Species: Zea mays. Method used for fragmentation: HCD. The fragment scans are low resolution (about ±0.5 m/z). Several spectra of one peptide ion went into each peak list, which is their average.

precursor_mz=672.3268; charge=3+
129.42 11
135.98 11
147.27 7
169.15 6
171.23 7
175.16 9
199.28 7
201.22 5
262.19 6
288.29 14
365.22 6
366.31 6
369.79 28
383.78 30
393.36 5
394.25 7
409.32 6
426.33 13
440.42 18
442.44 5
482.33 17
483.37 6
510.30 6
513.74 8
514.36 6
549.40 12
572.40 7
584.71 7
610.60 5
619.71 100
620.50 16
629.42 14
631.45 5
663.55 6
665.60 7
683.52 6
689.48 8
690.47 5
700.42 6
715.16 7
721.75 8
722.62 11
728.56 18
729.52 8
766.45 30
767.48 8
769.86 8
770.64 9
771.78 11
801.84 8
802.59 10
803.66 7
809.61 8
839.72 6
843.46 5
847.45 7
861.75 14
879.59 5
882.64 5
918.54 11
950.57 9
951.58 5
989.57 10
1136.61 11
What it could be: {"VEREDHLFAAFQYFDK": "99%"}
Share of listed intensity explained: 33% | Cleavages seen: 12 of 15
Assignments:
y1	147.27
a2	201.22
y2	262.19
b6 2+	383.78
y3	409.32
b7 2+	440.42
b12 3+	482.33
b4	514.36
b9 2+	549.40
y4	572.40
b5	629.42
y5	700.42
b12 2+	722.62
b6	766.45
b6 isotope	767.48
y6	847.45
b7	879.59
y7	918.54
y8	989.57
y9	1136.61